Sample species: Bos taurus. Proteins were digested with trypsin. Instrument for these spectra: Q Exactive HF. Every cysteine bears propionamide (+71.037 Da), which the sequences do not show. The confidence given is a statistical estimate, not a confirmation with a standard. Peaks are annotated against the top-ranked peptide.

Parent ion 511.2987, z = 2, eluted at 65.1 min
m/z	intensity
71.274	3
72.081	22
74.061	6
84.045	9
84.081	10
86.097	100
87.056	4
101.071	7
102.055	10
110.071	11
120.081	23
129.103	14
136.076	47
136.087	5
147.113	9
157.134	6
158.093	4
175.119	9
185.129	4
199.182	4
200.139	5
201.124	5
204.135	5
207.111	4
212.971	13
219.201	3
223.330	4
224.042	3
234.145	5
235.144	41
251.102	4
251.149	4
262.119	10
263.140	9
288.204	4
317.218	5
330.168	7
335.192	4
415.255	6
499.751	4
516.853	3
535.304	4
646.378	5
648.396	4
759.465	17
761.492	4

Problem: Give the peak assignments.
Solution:
- y1, 147.113
- y2, 204.135
- y3, 317.218
- y6, 646.378
- y7, 759.465
- b2, 263.140
- y1-H2O, 129.103
- a2, 235.144
- internal ITD, 330.168
- immonium V, 72.081
- immonium T, 74.061
- immonium K-NH3, 84.081
- immonium L/I, 86.097
- immonium Y, 136.076

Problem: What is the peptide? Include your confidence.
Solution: YVITDIIGK, 99%

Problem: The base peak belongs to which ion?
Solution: The ion immonium L/I accounts for m/z 86.097: the immonium ion of leucine or isoleucine.

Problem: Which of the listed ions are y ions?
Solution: y1, y2, y3, y6 and y7.